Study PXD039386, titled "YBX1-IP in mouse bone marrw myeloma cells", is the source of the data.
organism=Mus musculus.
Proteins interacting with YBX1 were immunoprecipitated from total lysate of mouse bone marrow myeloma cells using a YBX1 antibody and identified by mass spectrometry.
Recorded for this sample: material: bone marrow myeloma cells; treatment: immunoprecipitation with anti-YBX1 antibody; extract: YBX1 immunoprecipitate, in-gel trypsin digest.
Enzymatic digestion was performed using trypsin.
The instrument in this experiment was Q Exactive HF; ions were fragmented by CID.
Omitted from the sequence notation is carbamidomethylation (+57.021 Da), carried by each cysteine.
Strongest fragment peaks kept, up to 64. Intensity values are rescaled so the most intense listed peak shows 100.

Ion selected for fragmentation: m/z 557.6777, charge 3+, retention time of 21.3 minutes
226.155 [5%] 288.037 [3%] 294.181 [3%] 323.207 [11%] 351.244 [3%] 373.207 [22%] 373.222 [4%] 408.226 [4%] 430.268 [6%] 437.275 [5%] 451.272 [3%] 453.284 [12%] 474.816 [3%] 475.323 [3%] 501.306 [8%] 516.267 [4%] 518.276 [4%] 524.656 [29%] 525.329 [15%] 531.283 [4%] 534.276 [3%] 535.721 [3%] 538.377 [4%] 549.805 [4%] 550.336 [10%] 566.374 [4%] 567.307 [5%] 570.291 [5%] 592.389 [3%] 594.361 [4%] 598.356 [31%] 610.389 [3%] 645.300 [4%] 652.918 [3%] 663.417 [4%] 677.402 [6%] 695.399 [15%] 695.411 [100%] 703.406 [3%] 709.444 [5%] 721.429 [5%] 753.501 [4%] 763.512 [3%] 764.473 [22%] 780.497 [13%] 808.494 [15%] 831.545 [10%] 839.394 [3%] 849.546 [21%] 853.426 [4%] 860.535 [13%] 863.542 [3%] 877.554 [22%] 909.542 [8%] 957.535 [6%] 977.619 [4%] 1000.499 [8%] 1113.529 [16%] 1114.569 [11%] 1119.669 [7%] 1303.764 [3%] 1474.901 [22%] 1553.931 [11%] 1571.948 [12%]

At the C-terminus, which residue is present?
Lysine (K)

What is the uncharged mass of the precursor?
1670.011 Da, i.e. (m/z − 1.00728) × 3.

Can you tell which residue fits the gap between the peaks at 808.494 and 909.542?
The observed gap, 101.048, agrees with the residue mass of threonine (T), 101.048.

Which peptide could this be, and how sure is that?
- VPGLGKPLTLPPKPEK [almost certain]

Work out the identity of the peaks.
a3+ = 226.155; internal-PPK = 323.207; y3+ = 373.207; internal-PGLGK = 453.284; y4+ = 501.306; y15+++ = 524.656; internal-PGLGKP = 550.336; y5+ = 598.356; y6-H2O+ = 677.402; y6+ = 695.411; y13++ = 709.444; y7+ = 808.494; b9+ = 863.542; y8+ = 909.542; y10+ = 1119.669; y14+ = 1474.901; y15-H2O+ = 1553.931; y15+ = 1571.948